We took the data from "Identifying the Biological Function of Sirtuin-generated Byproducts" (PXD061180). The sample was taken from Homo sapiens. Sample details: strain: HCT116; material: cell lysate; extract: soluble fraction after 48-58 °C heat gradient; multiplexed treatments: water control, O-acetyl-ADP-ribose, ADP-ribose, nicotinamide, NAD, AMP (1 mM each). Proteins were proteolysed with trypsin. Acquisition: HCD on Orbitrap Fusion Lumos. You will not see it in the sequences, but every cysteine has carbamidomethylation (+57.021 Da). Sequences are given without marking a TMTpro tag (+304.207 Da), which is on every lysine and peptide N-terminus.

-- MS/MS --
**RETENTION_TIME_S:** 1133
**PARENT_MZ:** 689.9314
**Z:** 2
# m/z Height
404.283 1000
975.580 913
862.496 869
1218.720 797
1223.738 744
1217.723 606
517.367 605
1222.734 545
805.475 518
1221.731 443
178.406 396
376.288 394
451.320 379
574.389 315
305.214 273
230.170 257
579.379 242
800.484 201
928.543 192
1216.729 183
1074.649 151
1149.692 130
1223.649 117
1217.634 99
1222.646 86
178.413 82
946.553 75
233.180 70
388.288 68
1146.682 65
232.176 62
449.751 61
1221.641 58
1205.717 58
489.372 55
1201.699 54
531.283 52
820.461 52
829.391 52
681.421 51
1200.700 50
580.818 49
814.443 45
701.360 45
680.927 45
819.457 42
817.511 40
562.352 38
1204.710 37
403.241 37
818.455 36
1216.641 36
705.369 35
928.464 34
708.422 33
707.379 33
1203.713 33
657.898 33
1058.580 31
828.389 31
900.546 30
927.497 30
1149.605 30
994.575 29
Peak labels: intact tag at 305.214 | a1 at 376.288 | y4++ at 403.241 | b1 at 404.283 | y1 at 451.320 | a2 at 489.372 | b2 at 517.367 | y2-NH3 at 562.352 | b3 at 574.389 | y2 at 579.379 | p-H2O++ at 680.927 | p-NH3++ at 681.421 | y3 at 708.422 | b5 at 800.484 | y4 at 805.475 | y5 at 862.496 | a6 at 900.546 | b6 at 928.543 | y6 at 975.580
Possible identities: {"VLGPEQK": 0.99}
Mods: only the fixed ones | Formula: C50[13C]14H109N11[15N]4O17 | Share of listed intensity explained: 51% | Bond coverage: 6 of 6 | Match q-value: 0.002 | Measured neutral mass: 1377.848 Da | Residues whose order the peaks leave open: none